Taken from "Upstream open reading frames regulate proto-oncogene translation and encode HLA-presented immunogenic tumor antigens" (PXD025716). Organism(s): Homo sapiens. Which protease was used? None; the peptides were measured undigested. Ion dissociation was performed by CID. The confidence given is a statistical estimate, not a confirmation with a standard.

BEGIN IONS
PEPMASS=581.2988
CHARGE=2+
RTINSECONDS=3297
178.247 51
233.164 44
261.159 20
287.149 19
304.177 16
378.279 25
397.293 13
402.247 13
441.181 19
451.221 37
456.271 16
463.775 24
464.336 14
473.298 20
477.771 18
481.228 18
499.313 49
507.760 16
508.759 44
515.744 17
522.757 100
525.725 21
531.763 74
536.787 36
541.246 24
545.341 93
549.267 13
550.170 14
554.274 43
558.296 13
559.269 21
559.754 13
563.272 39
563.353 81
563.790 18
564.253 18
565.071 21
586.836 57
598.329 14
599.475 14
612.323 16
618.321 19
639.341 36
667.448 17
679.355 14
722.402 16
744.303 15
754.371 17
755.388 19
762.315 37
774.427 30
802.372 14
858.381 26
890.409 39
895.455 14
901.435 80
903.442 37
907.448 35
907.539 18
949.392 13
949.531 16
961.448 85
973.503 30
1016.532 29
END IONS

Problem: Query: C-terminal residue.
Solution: V (valine).

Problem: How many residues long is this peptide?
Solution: Its length is 9 residues.

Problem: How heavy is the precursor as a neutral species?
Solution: The value is 1160.583 Da, the product of (m/z − 1.00728) and 2.

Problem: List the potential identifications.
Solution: FLFDRPMHV, probability 0.99

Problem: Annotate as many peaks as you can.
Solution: 522.76 = b8++, 901.44 = y7+, 233.16 = a2+, 451.22 = y7++, 639.34 = y5+, 907.45 = b7+, 261.16 = b2+, 754.37 = y6+, 507.76 = y8++, 679.36 = b5+

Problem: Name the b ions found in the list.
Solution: b2, b5, b7 and b8.

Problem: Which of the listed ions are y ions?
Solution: y5, y6, y7 and y8.